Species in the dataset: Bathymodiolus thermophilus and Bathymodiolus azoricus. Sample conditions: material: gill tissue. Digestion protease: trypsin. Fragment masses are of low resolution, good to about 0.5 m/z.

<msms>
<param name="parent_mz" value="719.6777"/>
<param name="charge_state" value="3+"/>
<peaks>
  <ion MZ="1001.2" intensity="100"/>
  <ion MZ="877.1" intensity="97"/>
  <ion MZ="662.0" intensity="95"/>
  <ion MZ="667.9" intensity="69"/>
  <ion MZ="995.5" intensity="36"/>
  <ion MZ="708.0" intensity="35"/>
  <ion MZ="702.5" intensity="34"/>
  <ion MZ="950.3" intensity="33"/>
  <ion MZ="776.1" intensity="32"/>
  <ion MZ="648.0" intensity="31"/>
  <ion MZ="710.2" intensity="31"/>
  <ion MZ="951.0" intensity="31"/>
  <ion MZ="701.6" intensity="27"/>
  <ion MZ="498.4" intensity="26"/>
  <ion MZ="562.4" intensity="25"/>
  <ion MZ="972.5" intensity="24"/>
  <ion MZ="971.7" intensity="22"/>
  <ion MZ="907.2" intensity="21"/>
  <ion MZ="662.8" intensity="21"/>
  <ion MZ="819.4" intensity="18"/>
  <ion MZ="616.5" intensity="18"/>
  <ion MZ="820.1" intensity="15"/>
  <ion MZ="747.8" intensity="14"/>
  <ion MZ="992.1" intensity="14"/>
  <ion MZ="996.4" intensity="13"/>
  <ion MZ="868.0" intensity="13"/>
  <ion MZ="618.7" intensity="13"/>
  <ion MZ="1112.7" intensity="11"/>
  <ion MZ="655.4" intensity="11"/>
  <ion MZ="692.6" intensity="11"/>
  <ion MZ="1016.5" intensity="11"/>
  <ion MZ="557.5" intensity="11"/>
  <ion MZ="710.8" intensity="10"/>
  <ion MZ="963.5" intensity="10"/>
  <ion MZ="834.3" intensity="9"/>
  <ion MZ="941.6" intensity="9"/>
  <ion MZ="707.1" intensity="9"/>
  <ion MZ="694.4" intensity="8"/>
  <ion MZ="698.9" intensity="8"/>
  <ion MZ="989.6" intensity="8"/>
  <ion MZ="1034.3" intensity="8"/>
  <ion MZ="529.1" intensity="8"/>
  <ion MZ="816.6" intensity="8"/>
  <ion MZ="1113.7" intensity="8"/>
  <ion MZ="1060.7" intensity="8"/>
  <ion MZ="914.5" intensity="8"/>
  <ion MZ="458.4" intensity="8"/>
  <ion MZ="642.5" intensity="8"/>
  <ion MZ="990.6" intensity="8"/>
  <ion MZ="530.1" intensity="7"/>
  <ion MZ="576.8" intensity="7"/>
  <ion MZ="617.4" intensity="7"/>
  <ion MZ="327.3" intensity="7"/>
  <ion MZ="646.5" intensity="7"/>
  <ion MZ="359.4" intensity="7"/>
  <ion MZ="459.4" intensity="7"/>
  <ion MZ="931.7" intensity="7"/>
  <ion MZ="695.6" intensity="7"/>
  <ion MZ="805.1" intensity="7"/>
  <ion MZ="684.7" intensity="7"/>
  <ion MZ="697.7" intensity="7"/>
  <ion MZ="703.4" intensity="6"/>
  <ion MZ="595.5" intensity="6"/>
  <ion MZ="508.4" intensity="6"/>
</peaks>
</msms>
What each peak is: {"995.5": "y(9)", "498.4": "y(9)^2", "562.4": "y(10)^2 +K", "618.7": "y(11)^2 +L", "747.8": "y(14)^2 +GIS", "776.1": "y(15)^2 +G", "819.4": "y(16)^2 +S", "877.1": "y(17)^2 +D", "950.3": "y(18)^2 +F", "1001.2": "y(19)^2 +T", "667.9": "y(19)^3", "834.3": "b(9)", "941.6": "y(18)-18^2", "992.1": "y(19)-18^2", "1016.5": "b(11)-18", "868.0": "b(18)^2 or y(17)-18^2", "996.4": "y(9) isotope"}
Call: GVTFDSGGISLKPGTAMDEM[+15.9949]K (75%); GVTFDSGGISLKPGTAM[+15.9949]DEMK (20%)
The doubt is over which residue is modified.